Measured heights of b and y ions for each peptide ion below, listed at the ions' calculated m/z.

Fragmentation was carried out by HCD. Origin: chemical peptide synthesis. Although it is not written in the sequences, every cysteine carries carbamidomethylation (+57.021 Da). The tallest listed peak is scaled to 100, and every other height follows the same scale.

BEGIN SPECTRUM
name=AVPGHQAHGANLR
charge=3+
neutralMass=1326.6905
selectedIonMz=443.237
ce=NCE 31
M/Z,rel. int.,label
171.113,16.4,b(2)
175.119,9.6,y(1)
334.185,11.0,y(6)++
369.704,2.7,y(7)++
402.246,4.1,y(3)
433.733,6.8,y(8)++
473.283,5.5,y(4)
502.263,46.6,y(9)++
530.305,45.2,y(5)
530.773,61.6,y(10)++
579.300,100.0,y(11)++
667.363,28.8,y(6)
738.401,32.9,y(7)
866.459,23.3,y(8)
END SPECTRUM

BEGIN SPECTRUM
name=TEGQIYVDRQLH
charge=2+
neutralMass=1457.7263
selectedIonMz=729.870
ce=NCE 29
M/Z,rel. int.,label
156.077,80.0,y(1)
231.098,47.0,b(2)
269.161,9.0,y(2)
288.119,8.0,b(3)
397.219,4.0,y(3)
416.178,46.0,b(4)
465.743,7.0,y(7)++
522.285,5.0,y(8)++
529.262,16.0,b(5)
553.320,20.0,y(4)
586.315,6.0,y(9)++
614.825,44.0,y(10)++
652.336,4.0,b(11)++
668.347,30.0,y(5)
679.347,10.0,y(11)++
767.416,33.0,y(6)
930.479,100.0,y(7)
1043.563,42.0,y(8)
1190.580,12.0,b(10)
1228.643,26.0,y(10)
1303.664,54.0,b(11)
END SPECTRUM

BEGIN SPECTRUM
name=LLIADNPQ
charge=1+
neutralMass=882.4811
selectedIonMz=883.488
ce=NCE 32
M/Z,rel. int.,label
147.076,8.0,y(1)
227.175,26.0,b(2)
244.129,100.0,y(2)
340.259,9.0,b(3)
358.172,10.0,y(3)
411.297,3.0,b(4)
526.324,7.0,b(5)
640.366,4.0,b(6)
657.320,1.0,y(6)
737.419,1.0,b(7)
END SPECTRUM

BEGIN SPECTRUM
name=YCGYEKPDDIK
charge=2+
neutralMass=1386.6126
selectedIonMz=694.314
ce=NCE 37
M/Z,rel. int.,label
147.113,61.0,y(1)
260.197,72.0,y(2)
324.101,36.0,b(2)
375.224,15.0,y(3)
381.123,53.0,b(3)
490.251,6.0,y(4)
504.256,1.0,y(8)++
532.767,3.0,y(9)++
544.186,5.0,b(4)
587.304,100.0,y(5)
612.782,10.0,y(10)++
673.229,4.0,b(5)
715.398,26.0,y(6)
801.324,3.0,b(6)
844.441,15.0,y(7)
1007.504,6.0,y(8)
1013.403,2.0,b(8)
1064.526,29.0,y(9)
1128.430,10.0,b(9)
1224.557,5.0,y(10)
END SPECTRUM

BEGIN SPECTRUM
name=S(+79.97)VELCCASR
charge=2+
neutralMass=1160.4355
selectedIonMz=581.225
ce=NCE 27
M/Z,rel. int.,label
175.119,6.0,y(1)
262.151,12.0,y(2)
267.074,11.0,b(2)
327.128,7.0,y(5)++
333.188,12.0,y(3)
383.670,9.0,y(6)++
396.117,19.0,b(3)
448.192,10.0,y(7)++
493.219,37.0,y(4)
509.201,2.0,b(4)
653.249,90.0,y(5)
766.333,100.0,y(6)
895.376,61.0,y(7)
994.444,4.0,y(8)
END SPECTRUM

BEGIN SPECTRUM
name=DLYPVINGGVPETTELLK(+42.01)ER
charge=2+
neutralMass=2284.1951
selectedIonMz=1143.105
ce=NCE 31
M/Z,rel. int.,label
175.119,6.0,y(1)
229.118,8.0,b(2)
304.162,5.0,y(2)
392.182,7.0,b(3)
474.267,6.0,y(3)
489.234,8.0,b(4)
587.351,4.0,y(4)
588.303,5.0,b(5)
629.338,3.0,y(10)++
700.435,5.0,y(5)
829.478,1.0,y(6)
929.473,1.0,b(9)
930.525,5.0,y(7)
1031.573,6.0,y(8)
1160.616,1.0,y(9)
1257.668,100.0,y(10)
1356.737,5.0,y(11)
1413.758,5.0,y(12)
1470.780,18.0,y(13)
1584.823,20.0,y(14)
1697.907,6.0,y(15)
1796.975,3.0,y(16)
1894.028,1.0,y(17)
END SPECTRUM

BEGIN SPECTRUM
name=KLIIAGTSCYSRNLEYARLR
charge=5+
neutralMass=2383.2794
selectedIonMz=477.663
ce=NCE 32
M/Z,rel. int.,label
175.119,30.0,y(1)
222.656,5.0,y(3)++
242.186,8.0,b(2)
270.199,3.0,b(5)++
288.203,9.0,y(2)
339.706,23.0,y(5)++
355.270,52.0,b(3)
404.227,5.0,y(6)++
426.574,11.0,y(10)+++
460.769,4.0,y(7)++
468.354,52.0,b(4)
480.928,32.0,y(11)+++
517.791,5.0,y(8)++
534.272,56.0,y(12)+++
539.392,7.0,b(5)
563.283,100.0,y(13)+++
596.413,6.0,b(6)
596.965,33.0,y(14)+++
615.972,90.0,y(15)+++
639.357,3.0,y(10)++
639.651,36.0,y(16)+++
678.405,3.0,y(5)
720.889,3.0,y(11)++
800.904,3.0,y(12)++
844.420,3.0,y(13)++
END SPECTRUM

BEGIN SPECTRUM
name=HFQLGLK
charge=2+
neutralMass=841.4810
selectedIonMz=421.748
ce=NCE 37
M/Z,rel. int.,label
147.113,91.0,y(1)
260.197,17.0,y(2)
285.135,100.0,b(2)
317.218,41.0,y(3)
413.193,59.0,b(3)
430.302,30.0,y(4)
526.277,12.0,b(4)
558.361,7.0,y(5)
583.299,34.0,b(5)
705.429,26.0,y(6)
END SPECTRUM

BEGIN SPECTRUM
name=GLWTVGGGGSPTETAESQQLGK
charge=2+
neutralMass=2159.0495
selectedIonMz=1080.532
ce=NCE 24
M/Z,rel. int.,label
204.134,20.0,y(2)
317.218,6.0,y(3)
458.240,22.0,b(4)
557.308,6.0,b(5)
660.367,26.0,y(6)
789.410,9.0,y(7)
802.382,22.0,y(17)++
851.916,22.0,y(18)++
860.447,7.0,y(8)
872.426,25.0,b(10)
902.440,22.0,y(19)++
961.495,9.0,y(9)
995.479,32.0,y(20)++
1288.638,71.0,y(12)
1375.670,9.0,y(13)
1432.691,28.0,y(14)
1489.713,21.0,y(15)
1546.734,32.0,y(16)
1603.756,100.0,y(17)
1702.824,18.0,y(18)
END SPECTRUM